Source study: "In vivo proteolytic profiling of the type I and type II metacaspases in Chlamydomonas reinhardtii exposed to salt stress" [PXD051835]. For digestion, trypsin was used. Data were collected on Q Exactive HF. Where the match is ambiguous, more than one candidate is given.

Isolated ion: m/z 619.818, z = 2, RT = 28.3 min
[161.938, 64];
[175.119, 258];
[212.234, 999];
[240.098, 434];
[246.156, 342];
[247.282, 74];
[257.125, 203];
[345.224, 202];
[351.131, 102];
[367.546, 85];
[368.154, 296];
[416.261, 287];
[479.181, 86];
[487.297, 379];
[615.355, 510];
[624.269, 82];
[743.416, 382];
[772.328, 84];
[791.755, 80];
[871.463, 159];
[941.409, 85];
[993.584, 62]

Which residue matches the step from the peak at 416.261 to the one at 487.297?
A residue mass of 71.037, that of alanine (A), matches the observed gap of 71.036.

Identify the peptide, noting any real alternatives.
* (pyro)-QQQQQQAAVAR	99%

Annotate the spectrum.
y1 (175.12); y2 (246.16); y3 (345.22); y4 (416.26); y5 (487.30); y6 (615.36); y7 (743.42); y8 (871.46); b2 (240.10); b3 (368.15); b5 (624.27); b3-NH3 (351.13); internal-QQ (257.13)

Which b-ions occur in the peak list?
b2, b3 and b5.